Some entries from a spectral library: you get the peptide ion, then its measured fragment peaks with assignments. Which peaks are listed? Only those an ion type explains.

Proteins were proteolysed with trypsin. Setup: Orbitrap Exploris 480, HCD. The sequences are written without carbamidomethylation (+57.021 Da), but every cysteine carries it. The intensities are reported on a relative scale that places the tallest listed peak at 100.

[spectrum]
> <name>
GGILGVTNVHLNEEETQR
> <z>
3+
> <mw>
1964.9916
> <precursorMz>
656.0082
m/e,Abund,ion
101.071,10,immonium Q
102.055,23,immonium E
110.072,13,immonium H
143.118,8,int(GI-CO)
171.114,5,int(GI)
175.119,11,y(1)
200.140,9,a(3)
201.123,5,int(VT)
228.135,42,b(3)
313.226,6,a(4)
341.221,6,b(4)
578.275,11,y(9)²⁺
684.829,7,y(11)²⁺
735.356,37,y(12)²⁺
784.891,21,y(13)²⁺
804.398,7,y(14)-H2O²⁺
804.893,12,y(14)-NH3²⁺
813.400,100,y(14)²⁺
832.423,5,b(16)²⁺
869.943,39,y(15)²⁺
905.399,16,y(7)
1018.482,17,y(8)
1155.542,22,y(9)
Estimated confidence: 99%